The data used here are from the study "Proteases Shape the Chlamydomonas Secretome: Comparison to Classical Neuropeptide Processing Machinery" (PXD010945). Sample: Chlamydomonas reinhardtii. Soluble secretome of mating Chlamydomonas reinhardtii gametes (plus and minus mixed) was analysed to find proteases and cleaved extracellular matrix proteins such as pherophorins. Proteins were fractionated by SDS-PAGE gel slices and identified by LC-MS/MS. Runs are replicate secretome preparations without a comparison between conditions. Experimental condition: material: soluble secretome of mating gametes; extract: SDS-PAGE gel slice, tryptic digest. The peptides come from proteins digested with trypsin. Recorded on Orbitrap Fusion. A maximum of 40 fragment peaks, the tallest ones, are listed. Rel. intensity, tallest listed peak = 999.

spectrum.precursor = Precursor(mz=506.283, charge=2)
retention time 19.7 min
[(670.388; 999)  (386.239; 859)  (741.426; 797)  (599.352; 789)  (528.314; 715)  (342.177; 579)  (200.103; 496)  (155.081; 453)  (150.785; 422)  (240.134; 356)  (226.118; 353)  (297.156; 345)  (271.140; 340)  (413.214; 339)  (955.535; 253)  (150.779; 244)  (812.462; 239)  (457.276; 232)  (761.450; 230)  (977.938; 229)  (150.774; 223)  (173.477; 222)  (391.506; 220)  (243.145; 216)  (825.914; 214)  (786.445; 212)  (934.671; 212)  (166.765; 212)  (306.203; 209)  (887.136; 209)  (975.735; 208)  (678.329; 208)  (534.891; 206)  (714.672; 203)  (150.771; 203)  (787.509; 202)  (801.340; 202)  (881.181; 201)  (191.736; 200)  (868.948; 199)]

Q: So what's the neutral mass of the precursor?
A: Computed: 1010.551 Da. Method: (m/z − 1.00728) × 2.

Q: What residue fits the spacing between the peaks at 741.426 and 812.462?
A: Gap: 71.036 | Match: alanine (A) | Residue mass: 71.037

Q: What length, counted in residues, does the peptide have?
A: 13 residues in total.

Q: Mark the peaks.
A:
mz,ion
200.103,b3
240.134,internal AAP
243.145,a4
271.140,b4
342.177,b5
386.239,y4
413.214,b6
457.276,y5
528.314,y6
599.352,y7
670.388,y8
741.426,y9
812.462,y10

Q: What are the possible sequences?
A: AGAAAAAAAPAAK 0.99

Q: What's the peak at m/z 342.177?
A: The ion b5 gives the peak at m/z 342.177; it corresponds to the first 5 residues (AGAAA), charge 1+.

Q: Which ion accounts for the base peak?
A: The ion at m/z 670.388 is y8, corresponding to the last 8 residues (AAAAPAAK), charge 1+.

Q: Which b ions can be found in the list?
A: b3, b4, b5 and b6.

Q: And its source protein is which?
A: YbaK/aminoacyl-tRNA synthetase-associated domain-containing protein (CHLRE_10g425950v5, A0A2K3D9I0), residues 208 to 220.